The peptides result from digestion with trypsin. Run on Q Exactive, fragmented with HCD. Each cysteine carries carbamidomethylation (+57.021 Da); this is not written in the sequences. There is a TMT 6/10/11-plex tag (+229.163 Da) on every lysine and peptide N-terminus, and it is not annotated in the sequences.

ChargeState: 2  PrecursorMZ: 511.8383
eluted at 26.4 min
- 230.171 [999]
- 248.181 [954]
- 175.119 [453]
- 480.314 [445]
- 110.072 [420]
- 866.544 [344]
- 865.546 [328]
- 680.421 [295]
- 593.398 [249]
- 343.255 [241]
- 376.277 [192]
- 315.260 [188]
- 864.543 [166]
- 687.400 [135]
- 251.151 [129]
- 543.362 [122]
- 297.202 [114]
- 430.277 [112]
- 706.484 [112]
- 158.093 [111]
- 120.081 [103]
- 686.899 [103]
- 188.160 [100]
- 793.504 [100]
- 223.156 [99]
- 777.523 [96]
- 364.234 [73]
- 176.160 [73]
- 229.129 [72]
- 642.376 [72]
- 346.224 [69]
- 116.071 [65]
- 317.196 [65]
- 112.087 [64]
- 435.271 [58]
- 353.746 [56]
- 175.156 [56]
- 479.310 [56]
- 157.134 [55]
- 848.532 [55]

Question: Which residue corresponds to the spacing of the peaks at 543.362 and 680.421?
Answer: The spacing comes out at 137.059. That corresponds to histidine (H), residue mass 137.059.

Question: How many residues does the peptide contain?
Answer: It has 7 residues.

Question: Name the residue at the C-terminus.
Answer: The residue is arginine (R).

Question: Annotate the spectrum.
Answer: Imm-H 110.072, Imm-R-NH3 112.087, y1-NH3 158.093, y1 175.119, y2-NH3 229.129, cleaved tag 230.171, a1 315.260, y3 317.196, b1 343.255, b4(2+) 353.746, HLL internal 364.234, y4 430.277, HLLA internal 435.271, b2 480.314, y5 543.362, b3 593.398, y6 680.421, b4 706.484, b5 777.523

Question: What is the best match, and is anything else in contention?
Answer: {"IHLLAAR": 0.99}

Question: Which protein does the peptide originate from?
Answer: Extended synaptotagmin-1 (ESYT1, Q9BSJ8), residues 333 to 339.

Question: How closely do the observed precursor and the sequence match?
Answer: The calculated m/z equals 511.8372; accordingly, the error equals +2.1 ppm.

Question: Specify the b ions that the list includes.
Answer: b1, b2, b3, b4 and b5.